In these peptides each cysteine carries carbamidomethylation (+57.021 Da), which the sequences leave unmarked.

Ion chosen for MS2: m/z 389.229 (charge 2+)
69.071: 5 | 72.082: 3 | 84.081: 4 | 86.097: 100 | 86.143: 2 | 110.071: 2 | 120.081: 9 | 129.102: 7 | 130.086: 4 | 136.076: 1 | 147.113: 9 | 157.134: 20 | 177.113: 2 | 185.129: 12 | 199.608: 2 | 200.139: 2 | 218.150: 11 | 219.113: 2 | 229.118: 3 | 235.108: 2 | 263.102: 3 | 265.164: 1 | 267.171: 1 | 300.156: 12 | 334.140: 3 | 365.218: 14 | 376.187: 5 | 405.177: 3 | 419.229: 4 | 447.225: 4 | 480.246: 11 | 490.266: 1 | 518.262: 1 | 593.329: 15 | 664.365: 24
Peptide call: IALDFAK
ID confidence: 99%
Monoisotopic mass: 776.4432 Da
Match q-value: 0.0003
Peak labels:
69.071: 5 "unknown" | 72.082: 3 "unknown" | 84.081: 4 "immonium K-NH3" | 86.097: 100 "immonium L/I" | 86.143: 2 "unknown" | 110.071: 2 "unknown" | 120.081: 9 "immonium F" | 129.102: 7 "y1-H2O" | 130.086: 4 "y1-NH3" | 136.076: 1 "unknown" | 147.113: 9 "y1" | 157.134: 20 "a2" | 177.113: 2 "unknown" | 185.129: 12 "b2" | 199.608: 2 "unknown" | 200.139: 2 "y2-H2O" | 218.150: 11 "y2" | 219.113: 2 "int FA" | 229.118: 3 "int LD" | 235.108: 2 "int DF-CO" | 263.102: 3 "int DF" | 265.164: 1 "unknown" | 267.171: 1 "unknown" | 300.156: 12 "int ALD" | 334.140: 3 "int DFA" | 365.218: 14 "y3" | 376.187: 5 "int LDF" | 405.177: 3 "unknown" | 419.229: 4 "unknown" | 447.225: 4 "int ALDF" | 480.246: 11 "y4" | 490.266: 1 "unknown" | 518.262: 1 "unknown" | 593.329: 15 "y5" | 664.365: 24 "y6"

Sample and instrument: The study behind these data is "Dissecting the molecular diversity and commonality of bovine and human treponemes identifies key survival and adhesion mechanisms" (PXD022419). Sample conditions: organism: Treponema phagedenis; material: cell pellet. Protein digestion was performed with trypsin. For these measurements the instrument was Q Exactive.